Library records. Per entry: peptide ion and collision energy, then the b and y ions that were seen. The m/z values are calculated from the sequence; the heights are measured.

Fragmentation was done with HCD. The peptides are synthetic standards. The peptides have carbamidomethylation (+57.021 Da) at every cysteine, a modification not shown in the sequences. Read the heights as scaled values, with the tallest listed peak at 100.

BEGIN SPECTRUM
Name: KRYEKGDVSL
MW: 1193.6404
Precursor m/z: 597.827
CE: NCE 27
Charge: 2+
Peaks
	132.1019[2] = y1
	219.1339[20] = y2
	318.2024[6] = y3
	439.2299[21] = b7^2
	488.7642[100] = b8^2
	532.2802[75] = b9^2
	577.3093[5] = b4
	705.4042[13] = b5
	762.4257[5] = b6
	877.4526[24] = b7
	910.4517[6] = y8
	976.5211[17] = b8
END SPECTRUM

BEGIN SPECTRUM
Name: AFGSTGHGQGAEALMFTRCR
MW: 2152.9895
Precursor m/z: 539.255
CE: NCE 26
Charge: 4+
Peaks
	175.1190[1] = y1
	219.1128[7] = b2
	276.1343[1] = b3
	363.1663[1] = b4
	521.2354[1] = b6
	527.7679[2] = y8^2
	545.2610[3] = y14^3
	564.2682[3] = y15^3
	592.2892[2] = y9^2
	592.2984[2] = y4
	597.9507[5] = y16^3
	626.9614[8] = y17^3
	627.8077[1] = y10^2
	645.9686[100] = y18^3
	656.3185[3] = y11^2
	694.9914[11] = y19^3
	748.8585[7] = y13^2
	817.3879[2] = y14^2
	845.8987[2] = y15^2
END SPECTRUM

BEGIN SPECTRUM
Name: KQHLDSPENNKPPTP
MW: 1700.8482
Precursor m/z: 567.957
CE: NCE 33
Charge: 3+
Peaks
	116.0706[100] = y1
	217.1183[9] = y2
	311.6690[7] = b5^2
	314.1711[6] = y3
	355.1850[16] = b6^2
	394.2197[6] = b3
	403.7114[9] = b7^2
	411.2238[45] = y4
	468.2327[17] = b8^2
	497.2536[11] = y9^2
	507.3038[8] = b4
	539.3188[10] = y5
	622.3307[17] = b5
	653.3617[8] = y6
	709.3628[30] = b6
	793.8997[13] = b14^2
	935.4581[8] = b8
END SPECTRUM

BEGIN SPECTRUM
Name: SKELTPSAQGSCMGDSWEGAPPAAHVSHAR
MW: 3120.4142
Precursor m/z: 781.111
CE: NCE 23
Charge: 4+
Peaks
	175.1190[8] = y1
	216.1343[5] = b2
	348.1895[4] = y10^3
	458.2609[12] = b4
	470.2470[7] = y4
	521.7807[100] = y10^2
	557.2993[11] = y11^2
	559.3086[34] = b5
	585.8100[61] = y12^2
	623.7902[5] = b12^2
	625.9567[4] = y18^3
	650.3312[60] = y13^2
	679.3002[7] = y19^3
	727.3181[7] = y21^3
	743.3709[41] = y14^2
	786.8870[19] = y15^2
	814.4305[6] = b8
	818.8507[10] = b16^2
	844.4004[12] = y16^2
	855.0449[51] = y25^3
	872.9111[38] = y17^2
	888.7275[13] = y26^3
	911.8904[6] = b17^2
	938.4314[20] = y18^2
	942.4891[12] = b9
	945.5013[5] = y9
	976.4117[14] = b18^2
	1018.4467[10] = y19^2
	1042.5541[25] = y10
	1061.9628[7] = y20^2
	1090.4735[19] = y21^2
	1154.5027[4] = y22^2
END SPECTRUM

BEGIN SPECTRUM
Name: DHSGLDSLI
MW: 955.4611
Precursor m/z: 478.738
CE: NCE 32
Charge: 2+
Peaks
	132.1019[100] = y1
	245.1860[3] = y2
	253.0931[17] = b2
	340.1252[7] = b3
	356.6485[3] = b7^2
	397.1466[7] = b4
	510.2307[14] = b5
	625.2576[18] = b6
	712.2897[25] = b7
END SPECTRUM

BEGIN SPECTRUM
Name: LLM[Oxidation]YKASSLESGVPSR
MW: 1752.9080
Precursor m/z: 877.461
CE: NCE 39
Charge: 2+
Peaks
	175.1190[27] = y1
	227.1754[53] = b2
	262.1510[3] = y2
	359.2037[51] = y3
	374.2108[25] = b3
	458.2722[5] = y4
	515.2936[15] = y5
	537.2741[1] = b4
	545.2804[1] = y11^2
	602.3256[48] = y6
	609.3279[7] = y12^2
	690.8595[1] = y13^2
	731.3682[21] = y7
	736.4062[1] = b6
	844.4523[15] = y8
	931.4843[29] = y9
	1018.5164[63] = y10
	1089.5535[100] = y11
	1217.6484[32] = y12
	1380.7118[21] = y13
	1527.7472[1] = y14
END SPECTRUM

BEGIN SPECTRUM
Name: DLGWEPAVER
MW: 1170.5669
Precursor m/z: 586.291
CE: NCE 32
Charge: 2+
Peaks
	175.1190[17] = y1
	229.1183[17] = b2
	286.1397[13] = b3
	304.1616[5] = y2
	403.2299[2] = y3
	472.2191[7] = b4
	474.2671[3] = y4
	571.3198[100] = y5
	601.2617[7] = b5
	698.3144[1] = b6
	700.3624[59] = y6
	886.4418[16] = y7
	943.4632[64] = y8
END SPECTRUM

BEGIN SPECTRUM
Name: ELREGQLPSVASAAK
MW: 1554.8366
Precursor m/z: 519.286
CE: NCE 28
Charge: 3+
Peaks
	147.1128[2] = y1
	218.1499[1] = y2
	243.1339[1] = b2
	289.1870[2] = y3
	357.1825[7] = b6^2
	365.7083[78] = y8^2
	376.2191[5] = y4
	399.2350[2] = b3
	413.7245[4] = b7^2
	422.2504[3] = y9^2
	447.2562[10] = y5
	462.2509[2] = b8^2
	505.7669[1] = b9^2
	546.3246[11] = y6
	585.2991[5] = b5
	633.3566[23] = y7
	657.3622[6] = y13^2
	713.3577[69] = b6
	713.9042[1] = y14^2
	730.4094[100] = y8
	826.4418[41] = b7
	843.4935[3] = y9
	1010.5266[1] = b9
END SPECTRUM

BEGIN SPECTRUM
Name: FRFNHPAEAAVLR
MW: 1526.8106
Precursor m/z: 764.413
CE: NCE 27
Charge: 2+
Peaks
	175.1190[96] = y1
	304.1768[29] = b2
	500.2434[15] = b8^2
	529.3456[93] = y5
	535.7620[22] = b9^2
	565.2881[24] = b4
	571.2805[100] = b10^2
	620.8147[27] = b11^2
	677.3568[21] = b12^2
	702.3470[53] = b5
	826.4781[83] = y8
	963.5370[18] = y9
	999.4796[71] = b8
	1224.6484[66] = y11
	1353.7062[59] = b12
END SPECTRUM

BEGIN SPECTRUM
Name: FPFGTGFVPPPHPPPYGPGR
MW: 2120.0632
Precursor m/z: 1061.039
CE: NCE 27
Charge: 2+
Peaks
	329.1932[3] = y3
	386.2146[3] = y4
	550.2660[2] = b5
	607.2875[4] = b6
	634.8304[23] = y12^2
	646.3307[2] = y6
	684.3646[2] = y13^2
	743.3835[7] = y7
	754.3559[5] = b7
	786.9036[2] = b15^2
	840.4363[54] = y8
	853.4243[47] = b8
	865.4441[5] = y17^2
	938.9783[3] = y18^2
	950.4771[4] = b9
	987.5047[7] = y19^2
	1074.5480[4] = y10
	1171.6007[9] = y11
	1268.6534[100] = y12
	1281.6415[23] = b12
	1367.7219[6] = y13
	1378.6942[4] = b13
END SPECTRUM